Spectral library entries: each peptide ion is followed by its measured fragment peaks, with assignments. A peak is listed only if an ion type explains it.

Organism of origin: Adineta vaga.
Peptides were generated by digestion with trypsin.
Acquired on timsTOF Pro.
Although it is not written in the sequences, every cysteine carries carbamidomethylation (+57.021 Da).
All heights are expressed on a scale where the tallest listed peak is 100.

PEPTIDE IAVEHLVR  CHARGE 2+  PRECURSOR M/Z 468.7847
249.10:2 (internal EH-H2O);
251.15:3 (internal HL);
257.16:2 (y2-NH3);
267.11:6 (internal EH);
274.19:5 (y2);
284.20:6 (b3);
350.22:11 (internal HLV);
366.18:5 (internal VEH);
380.19:5 (internal EHL);
387.27:19 (y3);
403.24:3 (y7-H2O++);
437.22:6 (internal AVEH);
479.26:5 (internal VEHL);
507.31:9 (y4-NH3);
522.31:10 (a5);
524.33:61 (y4);
550.29:2 (b5);
635.36:24 (y5-H2O);
653.37:93 (y5);
734.44:3 (y6-H2O);
735.41:3 (y6-NH3);
752.44:79 (y6);
806.46:11 (y7-NH3);
823.48:100 (y7)
Confidence in the match: 99%

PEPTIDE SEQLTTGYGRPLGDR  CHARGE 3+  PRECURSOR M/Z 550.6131
327.13:2 (b3-H2O);
546.28:13 (y10++);
557.30:4 (y5);
587.80:2 (y11-H2O++);
588.30:3 (y11-H2O++ M+1);
753.39:3 (y7-NH3);
770.43:9 (y7);
772.89:2 (y14-H2O++);
781.90:3 (y14++);
973.48:3 (y9-NH3);
990.52:27 (y9);
1074.53:3 (y10-NH3);
1192.61:100 (y11);
1305.69:85 (y12);
1416.73:30 (y13-NH3);
1433.75:91 (y13)
Confidence in the match: 99%

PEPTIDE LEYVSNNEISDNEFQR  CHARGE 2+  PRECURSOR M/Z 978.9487
406.20:51 (b3);
450.25:27 (y3);
477.27:14 (a4);
505.27:32 (b4);
592.30:14 (b5);
693.34:18 (y5);
802.36:12 (b7-H2O);
808.36:31 (y6);
820.38:11 (b7);
895.39:100 (y7);
932.40:10 (b8-NH3);
949.43:10 (b8);
1008.47:42 (y8);
1045.48:13 (b9-NH3);
1062.51:7 (b9);
1063.52:8 (b9 M+1);
1137.53:11 (y9);
1251.56:12 (y10);
1452.64:32 (y12);
1533.69:13 (y13-H2O);
1551.71:26 (y13);
1696.73:30 (y14-H2O);
1714.77:59 (y14)
Confidence in the match: 99%

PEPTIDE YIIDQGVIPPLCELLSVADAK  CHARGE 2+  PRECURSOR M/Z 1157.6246
400.18:4 (internal DQGV);
404.22:7 (y4);
505.27:4 (b4);
590.32:6 (y6);
633.33:10 (b5);
690.35:14 (b6);
761.42:10 (a7);
789.41:69 (b7);
874.50:10 (a8);
902.50:100 (b8);
1412.75:53 (y13);
1525.83:5 (y14);
1809.98:6 (y17);
1925.01:4 (y18);
2038.09:3 (y19);
2314.24:70 (parent)
Confidence in the match: 99%